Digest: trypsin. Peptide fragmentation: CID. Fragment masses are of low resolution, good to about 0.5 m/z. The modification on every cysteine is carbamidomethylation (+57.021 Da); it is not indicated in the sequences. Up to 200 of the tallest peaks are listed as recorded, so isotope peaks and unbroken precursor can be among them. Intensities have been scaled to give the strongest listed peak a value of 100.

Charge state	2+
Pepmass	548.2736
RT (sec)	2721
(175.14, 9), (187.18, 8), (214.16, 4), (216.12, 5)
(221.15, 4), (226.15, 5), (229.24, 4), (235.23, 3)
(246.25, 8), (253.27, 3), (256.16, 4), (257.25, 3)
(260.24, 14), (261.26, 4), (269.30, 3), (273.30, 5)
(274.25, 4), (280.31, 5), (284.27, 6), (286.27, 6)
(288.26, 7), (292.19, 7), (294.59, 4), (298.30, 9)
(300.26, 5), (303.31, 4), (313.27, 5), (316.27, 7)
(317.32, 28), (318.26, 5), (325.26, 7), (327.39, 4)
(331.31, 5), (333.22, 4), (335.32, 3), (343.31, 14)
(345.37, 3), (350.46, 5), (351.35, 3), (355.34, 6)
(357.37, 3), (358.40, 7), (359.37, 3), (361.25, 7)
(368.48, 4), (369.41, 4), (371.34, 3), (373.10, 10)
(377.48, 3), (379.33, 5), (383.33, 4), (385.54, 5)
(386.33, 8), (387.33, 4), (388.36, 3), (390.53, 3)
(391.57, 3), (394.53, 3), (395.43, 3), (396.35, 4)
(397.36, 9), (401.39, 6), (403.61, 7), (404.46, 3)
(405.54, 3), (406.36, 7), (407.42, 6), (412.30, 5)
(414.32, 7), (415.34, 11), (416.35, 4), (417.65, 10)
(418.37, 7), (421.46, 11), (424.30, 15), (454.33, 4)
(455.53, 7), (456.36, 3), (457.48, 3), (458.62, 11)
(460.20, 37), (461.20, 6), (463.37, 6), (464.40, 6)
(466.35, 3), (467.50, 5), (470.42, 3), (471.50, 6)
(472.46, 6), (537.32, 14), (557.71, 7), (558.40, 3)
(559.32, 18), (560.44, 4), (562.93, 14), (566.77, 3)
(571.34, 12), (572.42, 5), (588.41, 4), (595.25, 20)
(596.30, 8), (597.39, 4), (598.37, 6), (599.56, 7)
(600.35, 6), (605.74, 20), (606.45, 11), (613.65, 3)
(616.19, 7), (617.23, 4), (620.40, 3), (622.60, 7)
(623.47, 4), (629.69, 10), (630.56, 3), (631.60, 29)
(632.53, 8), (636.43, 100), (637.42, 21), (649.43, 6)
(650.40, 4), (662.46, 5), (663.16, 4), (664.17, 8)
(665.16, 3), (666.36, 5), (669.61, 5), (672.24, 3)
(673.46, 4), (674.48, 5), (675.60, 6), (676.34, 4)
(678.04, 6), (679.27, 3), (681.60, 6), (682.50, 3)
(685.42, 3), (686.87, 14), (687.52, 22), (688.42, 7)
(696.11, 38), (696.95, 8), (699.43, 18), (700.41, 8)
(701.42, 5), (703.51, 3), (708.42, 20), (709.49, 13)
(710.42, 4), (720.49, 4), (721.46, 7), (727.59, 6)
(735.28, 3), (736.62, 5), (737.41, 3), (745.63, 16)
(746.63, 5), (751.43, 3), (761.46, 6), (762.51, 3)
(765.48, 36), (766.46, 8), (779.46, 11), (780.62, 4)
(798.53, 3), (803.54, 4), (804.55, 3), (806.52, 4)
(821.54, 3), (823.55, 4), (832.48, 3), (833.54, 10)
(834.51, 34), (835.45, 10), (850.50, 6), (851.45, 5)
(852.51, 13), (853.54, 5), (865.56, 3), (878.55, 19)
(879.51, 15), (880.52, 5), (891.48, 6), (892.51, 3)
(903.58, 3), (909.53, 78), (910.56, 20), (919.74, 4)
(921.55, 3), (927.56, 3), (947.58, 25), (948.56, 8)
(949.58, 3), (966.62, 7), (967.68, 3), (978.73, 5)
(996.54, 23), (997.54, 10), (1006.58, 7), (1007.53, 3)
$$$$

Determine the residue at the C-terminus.
R, arginine.

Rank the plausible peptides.
VSGSEVGYAAR
Estimated confidence: near certain

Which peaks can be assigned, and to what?
y6 636.43
y9 909.53
b5 460.20
y7 765.48
y8-H2O 834.51
y3 317.32
y10 996.54
y6 M+1 637.42
y9 M+1 910.56
b6 559.32
y5 537.32
y8 852.51
b8 779.46
y10 M+1 997.54
y1 175.14
y7 M+1 766.46
b2 187.18
y2 246.25
b5 M+1 461.20
b7-H2O 598.37
b9 850.50
b8-H2O 761.46
b4 331.31
b3-H2O 226.15
y8 M+1 853.54
b8 M+1 780.62
b6 M+1 560.44
b10 921.55
b9-H2O 832.48
b8-H2O M+1 762.51

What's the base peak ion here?
m/z 636.43 is assigned as y6, that is, the last 6 residues (VGYAAR), charge 1+.